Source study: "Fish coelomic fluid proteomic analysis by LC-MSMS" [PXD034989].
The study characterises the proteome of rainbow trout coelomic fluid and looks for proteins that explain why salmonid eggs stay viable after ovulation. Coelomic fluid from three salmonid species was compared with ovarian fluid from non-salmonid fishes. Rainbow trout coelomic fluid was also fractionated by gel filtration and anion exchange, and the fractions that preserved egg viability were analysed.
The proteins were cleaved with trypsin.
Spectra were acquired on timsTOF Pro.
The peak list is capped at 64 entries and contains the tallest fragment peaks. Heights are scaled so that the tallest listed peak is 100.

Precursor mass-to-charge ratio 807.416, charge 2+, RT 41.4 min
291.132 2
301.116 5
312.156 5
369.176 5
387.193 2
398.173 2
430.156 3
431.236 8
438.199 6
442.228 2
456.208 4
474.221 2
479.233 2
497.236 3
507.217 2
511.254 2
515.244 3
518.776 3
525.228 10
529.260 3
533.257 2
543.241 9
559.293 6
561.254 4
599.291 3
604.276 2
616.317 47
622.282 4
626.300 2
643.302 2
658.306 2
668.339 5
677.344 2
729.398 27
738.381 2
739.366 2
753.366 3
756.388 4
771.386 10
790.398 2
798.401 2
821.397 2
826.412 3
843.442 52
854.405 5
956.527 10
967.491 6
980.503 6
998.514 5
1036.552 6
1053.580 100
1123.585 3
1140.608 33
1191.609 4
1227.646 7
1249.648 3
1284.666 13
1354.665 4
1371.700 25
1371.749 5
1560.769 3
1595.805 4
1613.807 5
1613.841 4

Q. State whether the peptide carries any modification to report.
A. Negative.

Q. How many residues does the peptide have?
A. 15 residues in total.

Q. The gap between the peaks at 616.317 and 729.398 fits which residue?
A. With a residue mass of 113.084, leucine or isoleucine (L/I) matches the gap of 113.081.

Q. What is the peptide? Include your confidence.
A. EISGSSPINLGQQQR
How sure: confident, 99%
Close rivals: none

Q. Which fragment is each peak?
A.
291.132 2 none
301.116 5 none
312.156 5 b3-18
369.176 5 b4-18
387.193 2 b4
398.173 2 none
430.156 3 none
431.236 8 y3
438.199 6 none
442.228 2 none
456.208 4 b5-18
474.221 2 b5
479.233 2 none
497.236 3 none
507.217 2 none
511.254 2 none
515.244 3 none
518.776 3 y9-17(2+)
525.228 10 none
529.260 3 none
533.257 2 a6
543.241 9 b6-18
559.293 6 y4
561.254 4 b6
599.291 3 y5-17
604.276 2 none
616.317 47 y5
622.282 4 none
626.300 2 none
643.302 2 none
658.306 2 b7
668.339 5 none
677.344 2 y13-18(2+)
729.398 27 y6
738.381 2 none
739.366 2 none
753.366 3 none
756.388 4 none
771.386 10 b8
790.398 2 none
798.401 2 precursor-18(2+)
821.397 2 none
826.412 3 y7-17
843.442 52 y7
854.405 5 none
956.527 10 y8
967.491 6 none
980.503 6 b10-18
998.514 5 b10
1036.552 6 y9-17
1053.580 100 y9
1123.585 3 y10-17
1140.608 33 y10
1191.609 4 none
1227.646 7 y11
1249.648 3 none
1284.666 13 y12
1354.665 4 y13-17
1371.700 25 y13
1371.749 5 none
1560.769 3 none
1595.805 4 none
1613.807 5 none
1613.841 4 none